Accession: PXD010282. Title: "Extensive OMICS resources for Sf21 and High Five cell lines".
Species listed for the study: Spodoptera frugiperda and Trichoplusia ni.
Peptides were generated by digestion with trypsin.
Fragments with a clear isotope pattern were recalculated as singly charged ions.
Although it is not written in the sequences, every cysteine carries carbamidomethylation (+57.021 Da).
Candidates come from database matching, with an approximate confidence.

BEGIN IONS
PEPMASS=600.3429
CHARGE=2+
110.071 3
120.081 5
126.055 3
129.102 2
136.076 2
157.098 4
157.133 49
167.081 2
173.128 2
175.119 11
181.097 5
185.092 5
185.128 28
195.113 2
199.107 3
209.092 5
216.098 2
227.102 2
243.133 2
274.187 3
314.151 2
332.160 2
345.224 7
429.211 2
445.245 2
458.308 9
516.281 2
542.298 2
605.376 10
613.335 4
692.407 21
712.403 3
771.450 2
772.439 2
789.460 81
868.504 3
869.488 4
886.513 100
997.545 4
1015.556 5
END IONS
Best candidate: ALEPPSFLAVR
Match probability: 0.99
Mods: none
Cleavages seen: 9 of 10
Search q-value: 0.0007
Residues the ladder does not order: A1-L2
Explained peaks:
mz,ion
175.119,y1 +R
274.187,y2 +V
345.224,y3 +A
458.308,y4 +L
605.376,y5 +F
692.407,y6 +S
789.460,y7 +P
886.513,y8 +P
1015.556,y9 +E
185.128,b2 +AL
771.450,y7-H2O
772.439,y7-NH3
868.504,y8-H2O
869.488,y8-NH3
997.545,y9-H2O
157.133,a2
157.098,int PS-CO
167.081,int PS-H2O
185.092,int PS
195.113,int PP
199.107,int EP-CO
209.092,int EP-H2O
227.102,int EP
243.133,int LE
314.151,int PSF-H2O
332.160,int PSF
429.211,int PPSF
445.245,int PSFL
516.281,int PSFLA
542.298,int PPSFL
613.335,int PPSFLA
120.081,imm(F)